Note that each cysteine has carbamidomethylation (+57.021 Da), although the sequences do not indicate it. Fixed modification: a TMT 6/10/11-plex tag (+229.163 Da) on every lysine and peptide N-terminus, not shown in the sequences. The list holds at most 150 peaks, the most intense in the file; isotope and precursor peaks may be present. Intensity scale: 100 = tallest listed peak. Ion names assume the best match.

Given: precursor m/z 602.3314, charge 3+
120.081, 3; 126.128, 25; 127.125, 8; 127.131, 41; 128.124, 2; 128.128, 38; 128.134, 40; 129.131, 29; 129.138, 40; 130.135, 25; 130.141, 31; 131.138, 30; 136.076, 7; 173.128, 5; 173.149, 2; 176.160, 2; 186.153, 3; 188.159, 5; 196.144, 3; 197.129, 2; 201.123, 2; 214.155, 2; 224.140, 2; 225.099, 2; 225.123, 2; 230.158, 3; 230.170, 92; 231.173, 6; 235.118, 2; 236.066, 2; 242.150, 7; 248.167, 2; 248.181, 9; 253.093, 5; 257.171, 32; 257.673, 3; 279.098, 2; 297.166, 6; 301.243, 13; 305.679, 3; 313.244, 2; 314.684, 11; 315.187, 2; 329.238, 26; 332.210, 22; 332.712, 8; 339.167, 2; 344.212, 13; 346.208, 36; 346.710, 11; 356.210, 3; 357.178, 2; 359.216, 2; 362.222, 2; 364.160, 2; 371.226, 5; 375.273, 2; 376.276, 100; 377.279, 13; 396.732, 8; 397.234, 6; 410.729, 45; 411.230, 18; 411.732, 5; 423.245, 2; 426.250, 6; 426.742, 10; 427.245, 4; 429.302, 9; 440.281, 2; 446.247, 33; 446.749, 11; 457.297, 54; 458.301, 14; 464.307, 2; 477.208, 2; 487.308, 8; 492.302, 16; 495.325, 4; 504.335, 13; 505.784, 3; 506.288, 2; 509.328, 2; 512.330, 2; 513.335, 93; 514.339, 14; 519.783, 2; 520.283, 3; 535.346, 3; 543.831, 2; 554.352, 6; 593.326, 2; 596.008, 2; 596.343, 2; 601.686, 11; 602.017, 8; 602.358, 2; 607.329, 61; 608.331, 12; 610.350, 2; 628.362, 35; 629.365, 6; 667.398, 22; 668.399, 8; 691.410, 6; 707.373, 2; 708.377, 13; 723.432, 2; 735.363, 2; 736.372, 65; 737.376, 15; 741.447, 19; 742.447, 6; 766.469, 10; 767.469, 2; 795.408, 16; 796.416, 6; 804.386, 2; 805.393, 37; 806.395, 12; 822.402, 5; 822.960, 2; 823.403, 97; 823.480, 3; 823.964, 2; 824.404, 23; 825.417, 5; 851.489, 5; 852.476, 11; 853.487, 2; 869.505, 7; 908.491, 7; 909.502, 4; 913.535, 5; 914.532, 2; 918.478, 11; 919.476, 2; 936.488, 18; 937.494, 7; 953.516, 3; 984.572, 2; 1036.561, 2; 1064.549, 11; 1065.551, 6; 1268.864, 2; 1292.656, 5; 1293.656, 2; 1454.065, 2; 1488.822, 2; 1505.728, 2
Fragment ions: 376.28 = y1 +K; 513.34 = y2 +H; 257.17 = y2++; 628.36 = y3 +D; 314.68 = y3++; 741.45 = y4 +L; 371.23 = y4++; 869.51 = y5 +Q; 329.24 = b1 +V; 492.30 = b2 +Y; 607.33 = b3 +D; 736.37 = b4 +E; 823.40 = b5 +S; 936.49 = b6 +I; 1064.55 = b7 +Q; 1292.66 = b9 +LD; 495.33 = y2-H2O; 610.35 = y3-H2O; 305.68 = y3-H2O++; 723.43 = y4-H2O; 362.22 = y4-H2O++; 851.49 = y5-H2O; 852.48 = y5-NH3; 426.25 = y5-H2O++; 426.74 = y5-NH3++; 805.39 = b5-H2O; 918.48 = b6-H2O; 301.24 = a1; 464.31 = a2; 708.38 = a4; 795.41 = a5; 908.49 = a6; 173.13 = int. SI-CO; 201.12 = int. SI; 214.16 = int. IQ-CO; 225.10 = int. DH-CO; 242.15 = int. IQ; 253.09 = int. DH; 279.10 = int. YD; 357.18 = int. QLD; 136.08 = immonium Y; 230.17 = intact tag; 126.13 = reporter ion; 127.13 = reporter ion; 127.13 = reporter ion; 128.12 = reporter ion; 128.13 = reporter ion; 128.13 = reporter ion; 129.13 = reporter ion; 129.14 = reporter ion; 130.14 = reporter ion; 130.14 = reporter ion; 131.14 = reporter ion; 231.17 = intact tag isotope; 257.67 = y2++ isotope; 315.19 = y3++ isotope; 377.28 = y1 isotope; 427.25 = y5-NH3++ isotope; 514.34 = y2 isotope; 608.33 = b3 isotope; 629.37 = y3 isotope; 737.38 = b4 isotope; 742.45 = y4 isotope; 796.42 = a5 isotope; 806.40 = b5-H2O isotope; 824.40 = b5 isotope; 853.49 = y5-NH3 isotope; 909.50 = a6 isotope; 919.48 = b6-H2O isotope; 937.49 = b6 isotope; 1065.55 = b7 isotope; 1293.66 = b9 isotope
Potential peptides:
1. VYDESIQLDHK | confident
Mods: only the fixed ones | Error: -2.7 ppm | Intensity explained: 72% | Bond coverage: 10 of 10 | Organism: Homo sapiens | Measured neutral mass: 1803.972 Da | Residues the ladder does not order: none

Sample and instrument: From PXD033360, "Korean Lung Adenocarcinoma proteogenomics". The sample derives from Homo sapiens. Sample details: material: lung tissue; clinical group: never-smoker lung adenocarcinoma without EGFR or ALK alteration; extract: tryptic peptides, high-pH reversed-phase fraction, global proteome; fraction: 6. Proteins were cut into peptides with trypsin. Mass spectrometer: Q Exactive. Fragmentation method: HCD.